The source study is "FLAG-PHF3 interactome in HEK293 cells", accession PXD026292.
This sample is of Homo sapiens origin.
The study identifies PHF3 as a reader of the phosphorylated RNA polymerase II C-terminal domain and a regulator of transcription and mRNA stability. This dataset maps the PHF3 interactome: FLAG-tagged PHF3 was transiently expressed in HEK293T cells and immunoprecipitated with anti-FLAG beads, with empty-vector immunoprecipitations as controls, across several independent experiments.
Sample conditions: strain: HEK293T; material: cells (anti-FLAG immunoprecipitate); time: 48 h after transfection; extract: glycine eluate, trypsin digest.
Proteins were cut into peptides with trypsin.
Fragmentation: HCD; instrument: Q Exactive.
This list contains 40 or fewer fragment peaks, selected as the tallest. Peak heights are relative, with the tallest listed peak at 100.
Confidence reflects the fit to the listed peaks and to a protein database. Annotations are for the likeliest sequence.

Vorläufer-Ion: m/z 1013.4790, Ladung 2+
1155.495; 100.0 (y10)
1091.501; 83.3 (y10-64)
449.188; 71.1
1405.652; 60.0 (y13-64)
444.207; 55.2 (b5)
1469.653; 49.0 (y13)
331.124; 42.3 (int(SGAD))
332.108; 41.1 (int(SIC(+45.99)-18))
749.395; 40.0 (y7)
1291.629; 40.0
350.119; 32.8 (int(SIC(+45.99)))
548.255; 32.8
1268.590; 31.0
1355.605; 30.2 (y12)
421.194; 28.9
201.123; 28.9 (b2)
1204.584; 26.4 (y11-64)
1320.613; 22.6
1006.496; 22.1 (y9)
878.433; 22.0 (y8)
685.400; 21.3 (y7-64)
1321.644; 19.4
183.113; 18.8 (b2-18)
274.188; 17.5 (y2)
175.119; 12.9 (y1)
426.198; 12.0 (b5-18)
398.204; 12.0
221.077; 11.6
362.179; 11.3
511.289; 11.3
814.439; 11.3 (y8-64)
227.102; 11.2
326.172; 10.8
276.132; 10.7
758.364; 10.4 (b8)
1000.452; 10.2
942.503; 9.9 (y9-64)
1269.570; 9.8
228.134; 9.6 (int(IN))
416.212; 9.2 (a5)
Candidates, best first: {"ISGADINSIC(+45.99)QESGM(+15.99)LAVR": "very high, 99%"}
Molecular formula: C81H140N24O30S3; Monoisotopic mass: 2024.9329 Da; Precursor error: +5.2 ppm; Explained intensity: 69%; Bond coverage: 11 of 18; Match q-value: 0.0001; Source protein: 26S proteasome regulatory subunit 6B (PSMC4, P43686); Protein positions: 370-388; Organism: Homo sapiens